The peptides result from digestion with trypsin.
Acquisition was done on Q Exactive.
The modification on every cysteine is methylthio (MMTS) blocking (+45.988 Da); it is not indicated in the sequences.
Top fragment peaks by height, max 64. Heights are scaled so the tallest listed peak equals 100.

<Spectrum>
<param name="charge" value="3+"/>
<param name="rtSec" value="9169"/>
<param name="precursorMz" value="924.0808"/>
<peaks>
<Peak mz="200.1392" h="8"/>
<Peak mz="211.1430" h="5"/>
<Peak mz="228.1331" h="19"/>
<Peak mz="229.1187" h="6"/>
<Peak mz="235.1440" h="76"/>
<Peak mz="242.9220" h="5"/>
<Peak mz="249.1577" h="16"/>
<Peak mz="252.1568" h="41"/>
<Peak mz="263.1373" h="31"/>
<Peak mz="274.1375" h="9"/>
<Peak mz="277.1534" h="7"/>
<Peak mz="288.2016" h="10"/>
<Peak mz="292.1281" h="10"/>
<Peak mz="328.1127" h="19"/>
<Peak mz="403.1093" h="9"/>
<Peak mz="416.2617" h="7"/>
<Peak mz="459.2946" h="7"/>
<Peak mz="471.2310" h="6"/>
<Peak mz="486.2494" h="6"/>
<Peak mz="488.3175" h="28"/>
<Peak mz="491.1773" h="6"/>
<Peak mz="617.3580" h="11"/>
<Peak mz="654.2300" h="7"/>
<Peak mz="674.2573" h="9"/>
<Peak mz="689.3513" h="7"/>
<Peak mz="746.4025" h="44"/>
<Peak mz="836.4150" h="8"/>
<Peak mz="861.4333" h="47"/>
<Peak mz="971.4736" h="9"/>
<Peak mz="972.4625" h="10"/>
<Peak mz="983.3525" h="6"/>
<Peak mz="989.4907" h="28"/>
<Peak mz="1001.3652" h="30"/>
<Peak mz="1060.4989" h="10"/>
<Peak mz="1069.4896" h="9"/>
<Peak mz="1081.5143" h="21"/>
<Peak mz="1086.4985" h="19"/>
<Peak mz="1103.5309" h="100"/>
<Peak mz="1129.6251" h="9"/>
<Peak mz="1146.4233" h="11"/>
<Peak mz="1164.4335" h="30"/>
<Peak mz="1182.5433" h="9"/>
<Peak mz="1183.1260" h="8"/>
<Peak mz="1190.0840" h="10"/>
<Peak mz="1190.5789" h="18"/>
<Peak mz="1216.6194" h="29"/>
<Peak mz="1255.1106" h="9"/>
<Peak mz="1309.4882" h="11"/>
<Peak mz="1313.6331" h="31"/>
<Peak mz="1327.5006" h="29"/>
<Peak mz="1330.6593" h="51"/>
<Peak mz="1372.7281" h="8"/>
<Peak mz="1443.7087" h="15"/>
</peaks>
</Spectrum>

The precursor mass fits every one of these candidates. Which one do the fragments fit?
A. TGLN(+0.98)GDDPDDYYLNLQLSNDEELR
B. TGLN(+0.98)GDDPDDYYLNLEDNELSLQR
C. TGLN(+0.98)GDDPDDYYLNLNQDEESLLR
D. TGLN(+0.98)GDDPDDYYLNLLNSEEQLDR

TGLN(+0.98)GDDPDDYYLNLNQDEESLLR, listed as C. Matches (b and y ions) = 8 for A, 8 for B, 13 for C and 7 for D.

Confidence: fairly high, 85%
Fragment matches: 288.2016 y2, 488.3175 y4, 617.3580 y5, 746.4025 y6, 861.4333 y7, 989.4907 y8, 1103.5309 y9, 1216.6194 y10, 1330.6593 y11, 674.2573 b7, 1001.3652 b10, 1164.4335 b11, 1327.5006 b12, 971.4736 y8-H2O, 972.4625 y8-NH3, 486.2494 y8-H2O++, 1086.4985 y9-NH3, 1313.6331 y11-NH3, 983.3525 b10-H2O, 1146.4233 b11-H2O, 1309.4882 b12-H2O, 200.1392 LN-CO internal, 228.1331 LN internal, 229.1187 LN(+0.98) internal, 249.1577 YL-CO internal, 277.1534 YL internal, 328.1127 DDP internal, 403.1093 N(+0.98)GDD internal, 491.1773 PDDY internal